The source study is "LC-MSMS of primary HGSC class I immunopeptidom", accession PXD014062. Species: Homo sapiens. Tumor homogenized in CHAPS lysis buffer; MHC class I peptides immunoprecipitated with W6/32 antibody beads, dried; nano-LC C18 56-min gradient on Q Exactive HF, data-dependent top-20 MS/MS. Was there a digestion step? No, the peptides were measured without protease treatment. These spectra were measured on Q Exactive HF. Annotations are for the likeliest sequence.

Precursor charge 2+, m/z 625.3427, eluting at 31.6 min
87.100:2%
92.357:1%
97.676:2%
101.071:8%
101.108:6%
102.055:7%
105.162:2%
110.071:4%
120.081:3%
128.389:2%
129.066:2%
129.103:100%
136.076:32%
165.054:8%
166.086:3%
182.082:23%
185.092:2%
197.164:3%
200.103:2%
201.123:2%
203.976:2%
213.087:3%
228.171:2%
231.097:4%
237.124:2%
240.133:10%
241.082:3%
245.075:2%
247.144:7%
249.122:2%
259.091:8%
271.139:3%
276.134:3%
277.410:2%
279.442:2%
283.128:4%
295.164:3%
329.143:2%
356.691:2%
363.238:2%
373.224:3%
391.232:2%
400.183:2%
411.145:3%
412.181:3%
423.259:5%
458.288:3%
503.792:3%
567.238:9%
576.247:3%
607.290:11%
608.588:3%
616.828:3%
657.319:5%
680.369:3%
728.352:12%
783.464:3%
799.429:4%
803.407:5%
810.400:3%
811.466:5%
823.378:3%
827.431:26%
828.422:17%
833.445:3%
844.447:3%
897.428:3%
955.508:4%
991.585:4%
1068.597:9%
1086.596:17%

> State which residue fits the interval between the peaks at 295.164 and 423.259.
The gap comes to 128.095. The residue that fits is lysine (K), residue mass 128.095.

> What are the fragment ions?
{"101.071": "imm. Q", "101.108": "a1", "102.055": "imm. E", "136.076": "imm. Y", "182.082": "y1", "240.133": "b2-H2O", "271.139": "internal-AAQ", "295.164": "y2", "329.143": "internal-AQE", "400.183": "internal-EAAQ", "423.259": "y3", "616.828": "precursor-NH3++", "657.319": "b6", "728.352": "b7", "799.429": "a8", "810.400": "b8-NH3", "827.431": "b8", "833.445": "y7-NH3", "955.508": "b9", "1068.597": "b10"}

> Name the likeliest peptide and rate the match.
KEAAQEAVKLY
ID confidence: 0.99
Lower-ranked matches: none found

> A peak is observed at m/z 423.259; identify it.
m/z 423.259 is identified as y3, representing the last 3 residues (KLY), charge 1+.

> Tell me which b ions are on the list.
b6, b7, b8, b9 and b10.